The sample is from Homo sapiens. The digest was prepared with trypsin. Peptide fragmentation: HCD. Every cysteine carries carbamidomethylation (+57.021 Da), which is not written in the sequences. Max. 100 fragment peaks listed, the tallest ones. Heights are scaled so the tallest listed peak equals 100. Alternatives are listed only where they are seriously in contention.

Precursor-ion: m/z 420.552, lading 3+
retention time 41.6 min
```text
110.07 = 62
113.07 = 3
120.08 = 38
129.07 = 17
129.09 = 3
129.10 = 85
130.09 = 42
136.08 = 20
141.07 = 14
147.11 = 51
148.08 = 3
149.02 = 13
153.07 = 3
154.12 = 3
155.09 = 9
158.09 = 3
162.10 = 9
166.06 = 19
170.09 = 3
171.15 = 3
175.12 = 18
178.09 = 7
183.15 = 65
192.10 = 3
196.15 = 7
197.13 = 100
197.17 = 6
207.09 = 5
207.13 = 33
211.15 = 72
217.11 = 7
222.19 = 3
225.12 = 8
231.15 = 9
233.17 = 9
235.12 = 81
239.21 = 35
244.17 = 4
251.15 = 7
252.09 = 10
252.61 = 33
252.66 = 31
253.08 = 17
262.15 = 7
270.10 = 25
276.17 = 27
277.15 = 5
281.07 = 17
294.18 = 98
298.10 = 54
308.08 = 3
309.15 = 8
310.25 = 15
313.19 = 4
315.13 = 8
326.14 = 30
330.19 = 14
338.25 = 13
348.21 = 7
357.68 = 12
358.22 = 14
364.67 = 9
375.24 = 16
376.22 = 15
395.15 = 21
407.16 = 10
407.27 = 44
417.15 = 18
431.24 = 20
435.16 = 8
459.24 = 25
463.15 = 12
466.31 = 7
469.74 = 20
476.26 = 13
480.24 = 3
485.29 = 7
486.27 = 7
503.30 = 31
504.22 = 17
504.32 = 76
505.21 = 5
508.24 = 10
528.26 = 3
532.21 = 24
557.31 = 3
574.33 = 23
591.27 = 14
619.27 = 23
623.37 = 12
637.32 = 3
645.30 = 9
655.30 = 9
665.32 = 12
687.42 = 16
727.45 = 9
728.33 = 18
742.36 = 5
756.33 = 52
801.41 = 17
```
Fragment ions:
y1 +K: 147.11
y2 +F: 294.18
y3 +L: 407.27
y4 +P: 504.32
y4^2: 252.66
y6 +CH: 801.41
y7^2 +H: 469.74
b2 +(pyro)-QL: 225.12
b4 +PH: 459.24
b5 +C: 619.27
b6 +H: 756.33
y1-H2O: 129.10
y1-NH3: 130.09
y2-H2O: 276.17
y2-NH3: 277.15
a2: 197.13
a4: 431.24
a5: 591.27
a6: 728.33
int. LPH: 348.21
int. PLF: 358.22
int. PHC: 395.15
int. HCH: 435.16
int. LPHC: 508.24
int. PHCH: 532.21
imm(H): 110.07
imm(F): 120.08
Putative peptide: (pyro)-QLPHCHPLFK - near certain, 99%
Modifications: cyclisation to pyroglutamate on the N-terminus
Molecular formula: C59H86N16O13S
Monoisotopic mass: 1258.6281 Da
Matched intensity: 47%
Bond coverage: 8 of 9
Protein's organism: Homo sapiens